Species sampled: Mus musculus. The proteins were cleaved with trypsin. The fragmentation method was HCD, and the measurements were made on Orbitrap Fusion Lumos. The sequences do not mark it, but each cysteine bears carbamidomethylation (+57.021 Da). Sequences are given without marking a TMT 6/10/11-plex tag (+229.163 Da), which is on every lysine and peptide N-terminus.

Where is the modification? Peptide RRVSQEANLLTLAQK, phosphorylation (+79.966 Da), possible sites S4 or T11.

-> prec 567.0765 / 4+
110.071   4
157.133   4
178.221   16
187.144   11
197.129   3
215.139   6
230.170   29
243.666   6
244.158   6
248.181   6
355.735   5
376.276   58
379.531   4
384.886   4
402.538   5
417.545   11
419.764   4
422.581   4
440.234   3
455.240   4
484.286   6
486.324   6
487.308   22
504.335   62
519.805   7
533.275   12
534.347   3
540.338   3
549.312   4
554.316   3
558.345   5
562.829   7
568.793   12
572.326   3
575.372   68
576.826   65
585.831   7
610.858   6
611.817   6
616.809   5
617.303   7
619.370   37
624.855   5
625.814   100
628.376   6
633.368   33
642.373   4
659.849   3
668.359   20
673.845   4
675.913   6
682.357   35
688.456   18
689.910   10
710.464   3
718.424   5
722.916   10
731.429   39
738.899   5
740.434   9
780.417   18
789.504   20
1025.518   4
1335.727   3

Modification at S4 explains b8++ at 625.814, b9++ at 682.357 and y5+ at 789.504; modification at T11 does not. S4 is the site: RRVS(+79.97)QEANLLTLAQK.

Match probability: 99%
Fragment matches: 187.144 is internal-LT-CO | 197.129 is internal-LT-H2O | 215.139 is internal-LT | 230.170 is whole tag | 244.158 is y2-NH3++ | 355.735 is b4-H3PO4++ | 376.276 is y1+ | 379.531 is b7+++ | 417.545 is b8+++ | 419.764 is b5-H3PO4++ | 455.240 is b9+++ | 484.286 is b6-H3PO4++ | 486.324 is y2-H2O+ | 487.308 is y2-NH3+ | 504.335 is y2+ | 519.805 is b7-H3PO4++ | 533.275 is b6++ | 558.345 is y3-NH3+ | 568.793 is b7++ | 575.372 is y3+ | 576.826 is b8-H3PO4++ | 616.809 is b8-H2O++ | 617.303 is b8-NH3++ | 625.814 is b8++ | 633.368 is b9-H3PO4++ | 673.845 is b9-NH3++ | 682.357 is b9++ | 688.456 is y4+ | 689.910 is b10-H3PO4++ | 710.464 is b4-H3PO4+ | 738.899 is b10++ | 740.434 is b11-H3PO4++ | 780.417 is b11-H2O++ | 789.504 is y5+